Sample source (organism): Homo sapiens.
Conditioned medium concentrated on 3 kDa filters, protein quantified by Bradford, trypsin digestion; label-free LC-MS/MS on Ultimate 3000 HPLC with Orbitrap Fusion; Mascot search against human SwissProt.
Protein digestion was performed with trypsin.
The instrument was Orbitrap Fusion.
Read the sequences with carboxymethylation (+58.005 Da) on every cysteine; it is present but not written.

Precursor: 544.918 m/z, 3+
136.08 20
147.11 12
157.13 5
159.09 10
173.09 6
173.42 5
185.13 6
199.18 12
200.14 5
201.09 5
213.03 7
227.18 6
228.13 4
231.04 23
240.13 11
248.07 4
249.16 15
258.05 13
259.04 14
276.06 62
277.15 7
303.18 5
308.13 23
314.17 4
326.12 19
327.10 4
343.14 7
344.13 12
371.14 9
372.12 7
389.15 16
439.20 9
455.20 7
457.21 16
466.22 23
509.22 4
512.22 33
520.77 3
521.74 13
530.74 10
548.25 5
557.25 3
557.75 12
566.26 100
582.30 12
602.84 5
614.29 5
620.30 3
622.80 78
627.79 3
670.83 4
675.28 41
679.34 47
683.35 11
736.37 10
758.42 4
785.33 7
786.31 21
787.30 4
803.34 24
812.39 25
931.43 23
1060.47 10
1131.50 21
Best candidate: CNLLAEKQYGFCK
Estimated confidence: confident
Mods: only the fixed ones; Cleavages seen: 12 of 12; Neutral mass: 1631.732 Da; Order not fixed by the main ion series: none
Matched peaks:
- y9^2, 566.26
- y10^2, 622.80
- b2, 276.06
- y11^2, 679.34
- y5, 675.28
- y4, 512.22
- b7-H2O, 812.39
- y6, 803.34
- y7, 931.43
- y2, 308.13
- y7^2, 466.22
- y6-NH3, 786.31
- y9, 1131.50
- immonium Y, 136.08
- b3, 389.15
- b2-NH3, 259.04
- b2-H2O, 258.05
- y8-H2O^2, 521.74
- internal LL-CO, 199.18
- y1, 147.11
- y9-NH3^2, 557.75
- y8^2, 530.74
- y8, 1060.47
- y12^2, 736.37
- b3-H2O, 371.14
- b3-NH3, 372.12
- y3, 455.20
- internal AE-CO, 173.09
- internal LL, 227.18
- internal LA, 185.13
- y10-NH3^2, 614.29
- internal LA-CO, 157.13
- internal NL-CO, 200.14
- internal AE, 201.09
- a2, 248.07
- y11-NH3^2, 670.83
- internal LAE, 314.17
- internal NL, 228.13
- y9-H2O^2, 557.25